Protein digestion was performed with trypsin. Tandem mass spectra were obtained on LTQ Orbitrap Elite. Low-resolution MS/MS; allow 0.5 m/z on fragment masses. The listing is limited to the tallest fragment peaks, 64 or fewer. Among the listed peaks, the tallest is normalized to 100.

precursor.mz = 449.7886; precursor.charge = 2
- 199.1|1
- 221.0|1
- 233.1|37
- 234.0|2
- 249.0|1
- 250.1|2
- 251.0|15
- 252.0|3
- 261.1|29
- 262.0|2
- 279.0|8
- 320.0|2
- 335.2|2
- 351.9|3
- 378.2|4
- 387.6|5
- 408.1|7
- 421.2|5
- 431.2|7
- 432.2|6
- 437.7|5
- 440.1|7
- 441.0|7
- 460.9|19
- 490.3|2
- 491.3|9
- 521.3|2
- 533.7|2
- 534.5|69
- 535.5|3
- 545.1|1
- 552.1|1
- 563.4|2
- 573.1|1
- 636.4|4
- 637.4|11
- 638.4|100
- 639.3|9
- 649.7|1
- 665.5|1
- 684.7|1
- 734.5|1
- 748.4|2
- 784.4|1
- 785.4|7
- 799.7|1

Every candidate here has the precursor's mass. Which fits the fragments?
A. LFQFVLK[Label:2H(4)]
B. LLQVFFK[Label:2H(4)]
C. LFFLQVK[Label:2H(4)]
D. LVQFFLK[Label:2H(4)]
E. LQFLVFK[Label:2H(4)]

C. Matching the b and y ions to the spectrum gives 5 for A, 2 for B, 11 for C, 2 for D and 2 for E.

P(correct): 0.99
What each peak is: 638.4 (y5+); 233.1 (a2+); 261.1 (b2+); 491.3 (y4+); 639.3 (y5+ M+1); 408.1 (b3+); 785.4 (y6+); 378.2 (y3+); 521.3 (b4+); 748.4 (b6+)